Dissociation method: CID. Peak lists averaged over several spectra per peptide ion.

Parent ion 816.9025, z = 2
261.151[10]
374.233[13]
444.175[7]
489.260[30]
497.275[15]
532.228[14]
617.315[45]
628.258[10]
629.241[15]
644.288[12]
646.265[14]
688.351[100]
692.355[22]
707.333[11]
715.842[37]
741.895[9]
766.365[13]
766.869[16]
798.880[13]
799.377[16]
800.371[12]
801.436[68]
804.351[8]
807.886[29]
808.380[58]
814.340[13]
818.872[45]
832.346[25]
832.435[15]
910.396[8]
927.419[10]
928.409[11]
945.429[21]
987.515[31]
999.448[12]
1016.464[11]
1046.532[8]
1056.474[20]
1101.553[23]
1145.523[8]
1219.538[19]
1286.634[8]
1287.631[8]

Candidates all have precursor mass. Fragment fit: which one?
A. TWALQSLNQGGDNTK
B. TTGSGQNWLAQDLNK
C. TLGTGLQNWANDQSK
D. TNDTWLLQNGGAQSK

B, that is, TTGSGQNWLAQDLNK. Compare the matched b and y ions: 1 for A, 16 for B, 1 for C and 1 for D.

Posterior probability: 99%
Ion assignments: 688.351 [y6] | 801.436 [y7] | 808.380 [p-NH3 2+] | 617.315 [y5] | 715.842 [y13 2+] | 987.515 [y8] | 489.260 [y4] | 807.886 [p-H2O 2+] | 832.346 [b8] | 1101.553 [y9] | 945.429 [b9] | 766.869 [y14 2+ iso1] | 629.241 [b7-NH3] | 646.265 [b7] | 532.228 [b6] | 374.233 [y3] | 766.365 [y14 2+] | 814.340 [b8-H2O] | 999.448 [b10-NH3] | 707.333 [y13-NH3 2+] | 1016.464 [b10] | 928.409 [b9-NH3] | 628.258 [b7-H2O] | 927.419 [b9-H2O] | 261.151 [y2] | 804.351 [a8] | 1287.631 [y11 iso1] | 1286.634 [y11]